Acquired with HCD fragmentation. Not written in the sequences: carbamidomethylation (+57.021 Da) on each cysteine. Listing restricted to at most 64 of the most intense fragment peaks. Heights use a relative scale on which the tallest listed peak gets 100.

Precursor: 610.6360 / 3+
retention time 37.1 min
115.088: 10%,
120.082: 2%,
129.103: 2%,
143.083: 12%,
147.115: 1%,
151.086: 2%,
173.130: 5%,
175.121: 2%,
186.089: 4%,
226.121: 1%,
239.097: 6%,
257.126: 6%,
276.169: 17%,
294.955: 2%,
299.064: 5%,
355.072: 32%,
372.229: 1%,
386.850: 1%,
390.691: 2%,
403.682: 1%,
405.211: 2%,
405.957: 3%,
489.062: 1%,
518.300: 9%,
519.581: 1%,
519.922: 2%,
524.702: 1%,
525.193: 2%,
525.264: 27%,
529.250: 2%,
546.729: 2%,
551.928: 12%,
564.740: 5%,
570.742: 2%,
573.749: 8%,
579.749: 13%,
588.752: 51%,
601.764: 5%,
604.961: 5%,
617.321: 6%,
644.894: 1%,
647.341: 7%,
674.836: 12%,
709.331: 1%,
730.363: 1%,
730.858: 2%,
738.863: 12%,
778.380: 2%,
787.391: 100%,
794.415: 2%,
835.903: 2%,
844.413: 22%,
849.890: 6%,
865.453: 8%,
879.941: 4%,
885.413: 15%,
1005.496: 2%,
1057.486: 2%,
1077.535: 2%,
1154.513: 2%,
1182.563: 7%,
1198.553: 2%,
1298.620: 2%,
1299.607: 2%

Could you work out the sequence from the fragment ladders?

Precursor record: m/z 610.6360 | charge 3+ | neutral mass 1828.886 Da.

Reading from the C-terminal end, the y series starts at water plus a proton (19.018):
y1 175.121: +156.103 = R
y2 276.169: +101.048 = T
y3 405.211: +129.042 = E
y4 518.300: +113.089 = L/I
y5 647.341: +129.041 = E
y6 794.415: +147.074 = F
y7 865.453: +71.038 = A
y9 1077.535: +212.082 = a gap, perhaps D + P
Whole peptide (MH+) minus the last y ion: 752.36 = a gap of unknown composition

b ladder from the N-terminus, baseline proton = 1.007:
b2 143.083: +142.076 = tentatively A + A
b3 257.126: +114.043 = N

Across the two ladders, b 257.126 to the complement of y 1077.535: 496.24 = a gap of unknown composition

Together the steps give [gap 142.076]N[gap 496.24][gap 212.082]AFELETR, with each open stretch written as its mass. Read L as L or I.

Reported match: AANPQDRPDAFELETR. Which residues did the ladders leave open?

142.076: AA, 142.074 by calculation
496.24: PQDR, 496.239 by calculation
212.082: PD, 212.080 by calculation
The peptide's calculated mass is 1828.870 Da.

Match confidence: high
Annotation: 175.121 (y1) | 276.169 (y2) | 405.211 (y3) | 518.300 (y4) | 647.341 (y5) | 794.415 (y6) | 865.453 (y7) | 1077.535 (y9) | 617.321 (y10 2+) | 674.836 (y11 2+) | 738.863 (y12 2+) | 787.391 (y13 2+) | 525.264 (y13 3+) | 844.413 (y14 2+) | 879.941 (y15 2+) | 143.083 (b2) | 257.126 (b3) | 778.380 (y13-H2O 2+) | 835.903 (y14-NH3 2+) | 115.088 (a2) | 604.961 (parent-NH3 3+) | 186.089 (internal AN) | 226.121 (internal PQ) | 709.331 (internal PQDRPD) | 120.082 (imm(F))